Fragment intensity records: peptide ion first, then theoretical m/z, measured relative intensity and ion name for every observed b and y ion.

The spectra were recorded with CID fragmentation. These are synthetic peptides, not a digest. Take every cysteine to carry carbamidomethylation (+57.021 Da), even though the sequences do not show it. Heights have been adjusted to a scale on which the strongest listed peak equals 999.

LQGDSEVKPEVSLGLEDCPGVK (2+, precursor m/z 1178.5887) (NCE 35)
#1 1499.741 [999] = y14
#2 971.993 [330] = y18^2
#3 560.286 [250] = y5
#4 1796.891 [230] = b17
#5 1627.836 [190] = y15
#6 974.461 [160] = y9
#7 1058.017 [130] = y20^2
#8 729.341 [110] = b7
#9 1273.646 [100] = y12
#10 400.255 [80] = y4
#11 857.436 [80] = b8
#12 1726.904 [80] = y16
#13 1087.545 [70] = y10
#14 675.313 [60] = y6
#15 1083.532 [60] = b10
#16 1382.716 [60] = b13
#17 804.356 [50] = y7
#18 1681.864 [50] = b16
#19 1956.922 [50] = b18
#20 1105.536 [40] = b21^2
#21 1552.822 [40] = b15
#22 414.198 [30] = b4
#23 630.273 [30] = b6
#24 814.422 [30] = y15^2
#25 917.440 [30] = y8
#26 1269.632 [30] = b12
#27 701.848 [20] = y13^2
#28 863.956 [20] = y16^2
#29 954.489 [20] = b9
#30 1029.507 [20] = y19^2
#31 1122.047 [20] = y21^2
#32 1402.688 [20] = y13
#33 1439.738 [20] = b14
#34 501.230 [10] = b5
#35 750.374 [10] = y14^2
#36 841.436 [10] = b16^2

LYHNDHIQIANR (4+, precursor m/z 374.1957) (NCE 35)
#1 511.246 [999] = b8^2
#2 460.897 [609] = y11^3
#3 567.788 [599] = b9^2
#4 289.162 [390] = y2
#5 360.199 [290] = y3
#6 341.167 [160] = b8^3
#7 473.283 [90] = y4
#8 390.675 [70] = b6^2
#9 360.856 [60] = y9^3
#10 406.543 [60] = y10^3
#11 402.540 [50] = b10^3
#12 357.716 [40] = y6^2
#13 447.217 [30] = b7^2
#14 540.781 [30] = y9^2
#15 180.603 [20] = y3^2
#16 237.145 [20] = y4^2

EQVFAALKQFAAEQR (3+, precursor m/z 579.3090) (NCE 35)
#1 503.257 [999] = y4
#2 616.841 [789] = y11^2
#3 739.909 [789] = y13^2
#4 690.375 [599] = y12^2
#5 545.804 [589] = y9^2
#6 721.363 [400] = y6
#7 489.262 [390] = y8^2
#8 574.294 [370] = y5
#9 432.220 [250] = y3
#10 504.245 [250] = b4
#11 303.178 [200] = y2
#12 849.421 [180] = y7
#13 425.214 [150] = y7^2
#14 361.185 [130] = y6^2
#15 803.939 [130] = y14^2
#16 652.854 [120] = b12^2
#17 508.282 [110] = b9^2
#18 717.375 [100] = b13^2
#19 759.404 [100] = b7
#20 287.651 [70] = y5^2
#21 444.253 [70] = b8^2
#22 258.108 [60] = b2
#23 646.320 [60] = b6
#24 781.404 [60] = b14^2
#25 252.132 [40] = y4^2
#26 175.119 [30] = y1
#27 357.177 [30] = b3
#28 575.282 [30] = b5
#29 887.499 [30] = b8
#30 216.614 [20] = y3^2
#31 977.516 [10] = y8

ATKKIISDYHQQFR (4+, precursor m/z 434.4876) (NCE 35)
#1 540.747 [999] = y8^2
#2 521.619 [679] = y12^3
#3 579.319 [529] = b10^2
#4 555.302 [450] = y13^3
#5 578.305 [440] = y4
#6 439.717 [430] = y6^2
#7 358.185 [290] = y5^2
#8 301.187 [230] = b3
#9 717.878 [220] = y11^2
#10 597.289 [210] = y9^2
#11 450.246 [190] = y3
#12 497.230 [180] = y7^2
#13 653.831 [180] = y10^2
#14 542.366 [140] = b5
#15 386.549 [120] = b10^3
#16 328.229 [110] = b6^2
#17 398.528 [110] = y9^3
#18 322.187 [100] = y2
#19 173.092 [80] = b2
#20 175.119 [80] = y1
#21 478.921 [80] = y11^3
#22 271.687 [70] = b5^2
#23 289.656 [70] = y4^2
#24 340.862 [70] = b9^3
#25 371.745 [70] = b7^2
#26 471.921 [60] = b12^3
#27 510.790 [50] = b9^2
#28 655.450 [50] = b6
#29 715.363 [40] = y5
#30 520.944 [30] = b13^3
#31 248.166 [20] = b7^3
#32 360.833 [20] = y8^3
#33 429.235 [20] = b11^3
#34 857.509 [20] = b8

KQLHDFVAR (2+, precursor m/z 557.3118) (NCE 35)
#1 857.463 [999] = y7
#2 493.264 [918] = y8^2
#3 744.379 [756] = y6
#4 492.293 [621] = y4
#5 607.320 [378] = y5
#6 622.331 [378] = b5
#7 985.521 [324] = y8
#8 507.304 [243] = b4
#9 370.245 [162] = b3
#10 372.693 [162] = y6^2
#11 939.505 [162] = b8
#12 175.119 [108] = y1
#13 429.235 [108] = y7^2
#14 257.161 [81] = b2
#15 470.256 [81] = b8^2
#16 868.468 [81] = b7
#17 246.156 [54] = y2
#18 345.224 [54] = y3
#19 434.737 [54] = b7^2
#20 769.399 [54] = b6
#21 385.203 [27] = b6^2

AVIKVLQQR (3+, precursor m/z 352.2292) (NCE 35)
#1 442.787 [999] = y7^2
#2 171.113 [100] = b2
#3 386.245 [30] = y6^2
#4 492.322 [20] = y8^2

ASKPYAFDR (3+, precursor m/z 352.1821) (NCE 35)
#1 492.251 [999] = y8^2
#2 437.214 [899] = y3
#3 448.735 [509] = y7^2
#4 219.111 [450] = y3^2
#5 309.666 [400] = b6^2
#6 290.146 [300] = y2
#7 618.325 [220] = b6
#8 508.251 [170] = y4
#9 274.147 [150] = b5^2
#10 254.629 [140] = y4^2
#11 547.287 [130] = b5
#12 287.171 [110] = b3
#13 159.076 [100] = b2
#14 384.687 [90] = y6^2
#15 175.119 [80] = y1
#16 383.200 [60] = b7^2
#17 768.367 [50] = y6
#18 440.714 [30] = b8^2
#19 336.161 [20] = y5^2